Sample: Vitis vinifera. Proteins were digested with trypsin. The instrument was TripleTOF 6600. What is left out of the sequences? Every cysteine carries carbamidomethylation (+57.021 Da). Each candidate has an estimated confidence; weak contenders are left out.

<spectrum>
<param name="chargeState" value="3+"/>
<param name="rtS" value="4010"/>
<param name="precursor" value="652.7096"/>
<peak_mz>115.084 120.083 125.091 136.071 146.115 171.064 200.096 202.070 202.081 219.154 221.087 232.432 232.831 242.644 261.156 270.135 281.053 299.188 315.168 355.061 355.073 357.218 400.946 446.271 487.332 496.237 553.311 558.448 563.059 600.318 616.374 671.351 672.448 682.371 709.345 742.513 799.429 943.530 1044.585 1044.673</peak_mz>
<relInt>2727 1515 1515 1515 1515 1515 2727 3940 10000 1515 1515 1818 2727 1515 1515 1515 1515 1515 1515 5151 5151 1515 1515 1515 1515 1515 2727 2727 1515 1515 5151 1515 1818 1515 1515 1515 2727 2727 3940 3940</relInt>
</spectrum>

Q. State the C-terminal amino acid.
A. Lysine (K).

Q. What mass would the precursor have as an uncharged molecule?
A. Neutral mass = 3 × (m/z − 1.00728) = 1955.107 Da.

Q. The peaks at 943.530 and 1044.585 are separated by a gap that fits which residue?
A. Gap: 101.055 | Match: threonine (T) | Residue mass: 101.048

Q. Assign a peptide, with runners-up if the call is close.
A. SNIVSVAQLTSNALAIINK 99%

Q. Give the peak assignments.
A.
202.081 b(2)
1044.585 y(10)
799.429 b(8)
943.530 y(9)
261.156 y(2)
315.168 b(3)
357.218 y(3)-NH3
487.332 y(4)
600.318 b(6)
671.351 b(7)